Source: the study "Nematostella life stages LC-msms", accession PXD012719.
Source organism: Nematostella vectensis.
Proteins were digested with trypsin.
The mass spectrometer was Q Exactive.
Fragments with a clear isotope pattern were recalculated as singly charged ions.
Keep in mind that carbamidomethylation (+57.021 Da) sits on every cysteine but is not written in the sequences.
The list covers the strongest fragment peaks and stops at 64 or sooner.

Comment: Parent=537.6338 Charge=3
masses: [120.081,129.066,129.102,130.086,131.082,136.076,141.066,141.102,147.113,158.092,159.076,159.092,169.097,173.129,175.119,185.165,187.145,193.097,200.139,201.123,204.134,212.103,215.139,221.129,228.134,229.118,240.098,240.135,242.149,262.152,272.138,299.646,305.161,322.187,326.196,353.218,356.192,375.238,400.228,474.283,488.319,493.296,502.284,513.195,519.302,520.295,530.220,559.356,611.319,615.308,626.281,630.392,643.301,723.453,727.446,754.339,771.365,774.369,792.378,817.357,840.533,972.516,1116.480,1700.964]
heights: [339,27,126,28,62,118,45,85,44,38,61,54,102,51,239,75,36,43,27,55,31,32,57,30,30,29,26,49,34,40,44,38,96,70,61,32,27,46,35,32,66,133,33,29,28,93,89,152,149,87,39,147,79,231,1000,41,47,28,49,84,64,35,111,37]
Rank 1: SAEQNIQLPAALLSR
Chance of being right: 99%
Modified residues: none
Molecular formula: C69H119N21O23
Monoisotopic mass: 1609.8788 Da
Mass error: +0.5 ppm
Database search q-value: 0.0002
Source protein: DNA replication licensing factor MCM7 (MCM7, A7SEF9)
Protein positions: 500-514
Precursor neutral mass: 1609.880 Da
Order not shown by the fragments: S1-A2, E3-N5
Peak annotations: 131.082 a2, 141.066 b2-H2O, 141.102 int(PA-CO), 158.092 y1-NH3, 159.076 b2, 169.097 int(PA), 173.129 int(LS-CO), 175.119 y1, 200.139 int(NI-CO), 201.123 int(LS), 228.134 int(NI), 240.135 int(PAA), 242.149 int(IQ), 262.152 y2, 353.218 int(LPAA), 356.192 int(QNI), 375.238 y3, 488.319 y4, 513.195 b5-NH3, 530.220 b5, 559.356 y5, 615.308 a6, 626.281 b6-NH3, 630.392 y6, 643.301 b6, 727.446 y7, 754.339 b7-NH3, 771.365 b7, 840.533 y8